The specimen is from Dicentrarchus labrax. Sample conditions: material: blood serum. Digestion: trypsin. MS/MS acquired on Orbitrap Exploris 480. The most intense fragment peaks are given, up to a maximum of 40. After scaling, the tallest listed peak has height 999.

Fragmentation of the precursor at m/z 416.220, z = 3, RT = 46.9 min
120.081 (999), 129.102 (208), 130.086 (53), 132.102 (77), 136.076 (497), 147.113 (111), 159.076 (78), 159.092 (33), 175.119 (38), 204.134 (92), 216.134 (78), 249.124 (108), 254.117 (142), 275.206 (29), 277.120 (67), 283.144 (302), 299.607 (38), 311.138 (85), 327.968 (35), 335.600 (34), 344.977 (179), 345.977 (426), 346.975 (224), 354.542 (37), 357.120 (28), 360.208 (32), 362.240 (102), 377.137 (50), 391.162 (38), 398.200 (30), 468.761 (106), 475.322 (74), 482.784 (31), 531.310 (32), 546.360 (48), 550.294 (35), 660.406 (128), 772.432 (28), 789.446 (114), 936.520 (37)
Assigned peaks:
147.113 → y1 +K
275.206 → y2 +K
362.240 → y3 +S
475.322 → y4 +L
546.360 → y5 +A
660.406 → y6 +N
789.446 → y7 +E
936.520 → y8 +F
468.761 → y8^2
550.294 → y9^2 +Y
311.138 → b2 +FY
129.102 → y1-H2O
130.086 → y1-NH3
283.144 → a2
216.134 → internal-SK
249.124 → internal-FE-CO
277.120 → internal-FE
391.162 → internal-FEN
120.081 → immonium F
136.076 → immonium Y
Top candidate: FYFENALSKK
P(correct): 0.99
Could also be: nothing close
Formula: C60H87N13O16
Theoretical neutral mass: 1245.6394 Da
Backbone bonds with an ion: 9 of 9
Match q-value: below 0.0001
From protein: calcium/calmodulin-dependent protein kinase (camk2d1, A0A8C4HNH2)
Protein positions: 424-433
Organism: Dicentrarchus labrax